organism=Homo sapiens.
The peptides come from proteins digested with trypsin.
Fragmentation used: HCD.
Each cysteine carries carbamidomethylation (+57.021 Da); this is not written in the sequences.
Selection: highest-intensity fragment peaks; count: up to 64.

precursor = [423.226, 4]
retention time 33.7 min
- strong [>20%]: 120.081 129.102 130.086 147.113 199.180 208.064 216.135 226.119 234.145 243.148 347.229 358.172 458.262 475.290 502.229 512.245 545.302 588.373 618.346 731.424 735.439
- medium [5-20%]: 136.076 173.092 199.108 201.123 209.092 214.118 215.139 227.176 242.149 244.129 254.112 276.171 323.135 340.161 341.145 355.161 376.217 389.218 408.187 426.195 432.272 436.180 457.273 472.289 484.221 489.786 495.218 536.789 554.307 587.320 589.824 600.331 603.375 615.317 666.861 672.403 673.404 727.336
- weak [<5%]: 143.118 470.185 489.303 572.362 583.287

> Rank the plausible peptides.
NKDPGAEDKFIQISK (0.99)

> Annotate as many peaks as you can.
147.113 is y1, 234.145 is y2, 347.229 is y3, 475.290 is y4, 588.373 is y5, 735.439 is y6, 432.272 is y7++, 489.786 is y8++, 554.307 is y9++, 589.824 is y10++, 666.861 is y12++, 243.148 is b2, 358.172 is b3, 512.245 is b5, 583.287 is b6, 129.102 is y1-H2O, 130.086 is y1-NH3, 216.135 is y2-H2O, 457.273 is y4-H2O, 458.262 is y4-NH3, 545.302 is y9-H2O++, 226.119 is b2-NH3, 340.161 is b3-H2O, 341.145 is b3-NH3, 495.218 is b5-NH3, 201.123 is internal-IS, 242.149 is internal-IQ, 244.129 is internal-KD, 276.171 is internal-KF, 355.161 is internal-PGAE, 389.218 is internal-FIQ, 120.081 is F immonium

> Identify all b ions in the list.
b2, b3, b5 and b6.

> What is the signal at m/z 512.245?
The ion b5 accounts for m/z 512.245: the first 5 residues (NKDPG), charge 1+.

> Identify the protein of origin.
DnaJ homolog subfamily C member 16 (DNAJC16, Q9Y2G8), residues 61 to 75.